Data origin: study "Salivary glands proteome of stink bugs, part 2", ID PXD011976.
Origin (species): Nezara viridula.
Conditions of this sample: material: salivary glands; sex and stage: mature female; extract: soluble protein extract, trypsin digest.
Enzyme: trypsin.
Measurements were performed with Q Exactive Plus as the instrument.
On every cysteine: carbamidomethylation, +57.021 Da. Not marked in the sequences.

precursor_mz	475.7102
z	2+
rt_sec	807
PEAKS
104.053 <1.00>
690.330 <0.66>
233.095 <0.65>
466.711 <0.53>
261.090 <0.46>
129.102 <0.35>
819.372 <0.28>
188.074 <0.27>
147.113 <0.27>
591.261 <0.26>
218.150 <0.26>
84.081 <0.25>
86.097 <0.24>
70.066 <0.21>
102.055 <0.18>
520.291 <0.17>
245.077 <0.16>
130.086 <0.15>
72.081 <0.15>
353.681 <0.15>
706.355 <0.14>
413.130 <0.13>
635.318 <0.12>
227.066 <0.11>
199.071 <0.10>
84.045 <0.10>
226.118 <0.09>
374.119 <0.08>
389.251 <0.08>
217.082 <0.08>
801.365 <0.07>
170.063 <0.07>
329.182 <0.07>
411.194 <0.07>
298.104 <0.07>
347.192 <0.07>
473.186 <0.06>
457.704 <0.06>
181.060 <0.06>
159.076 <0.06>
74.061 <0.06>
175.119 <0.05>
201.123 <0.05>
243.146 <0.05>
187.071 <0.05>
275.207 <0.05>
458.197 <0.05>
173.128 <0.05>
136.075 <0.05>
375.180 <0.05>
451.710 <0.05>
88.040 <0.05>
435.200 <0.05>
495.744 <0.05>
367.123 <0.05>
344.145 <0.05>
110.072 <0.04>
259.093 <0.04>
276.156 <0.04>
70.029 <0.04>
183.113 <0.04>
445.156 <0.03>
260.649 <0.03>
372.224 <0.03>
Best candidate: MEVDEEAK
Certainty: confident, 99%
Modified residues: none; Elemental formula: C38H63N9O17S; Calculated monoisotopic mass: 949.4063 Da; Precursor mass error: -0.4 ppm; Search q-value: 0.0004; Observed mass: 949.406 Da
Labelled peaks: 104.053 -> Imm-M, 690.330 -> y6, 233.095 -> a2, 261.090 -> b2, 129.102 -> y1-H2O, 819.372 -> y7, 147.113 -> y1, 591.261 -> y5, 218.150 -> y2, 84.081 -> Imm-K-NH3, 102.055 -> Imm-E, 245.077 -> int. DE, 130.086 -> y1-NH3, 72.081 -> Imm-V, 227.066 -> int. DE-H2O, 84.045 -> Imm-E-H2O, 374.119 -> int. DEE, 217.082 -> int. DE-CO, 801.365 -> y7-H2O, 329.182 -> y3-H2O, 347.192 -> y3, 473.186 -> int. EVDE, 201.123 -> y2-NH3, 88.040 -> Imm-D, 344.145 -> int. EVD, 259.093 -> int. EE, 445.156 -> int. DEEA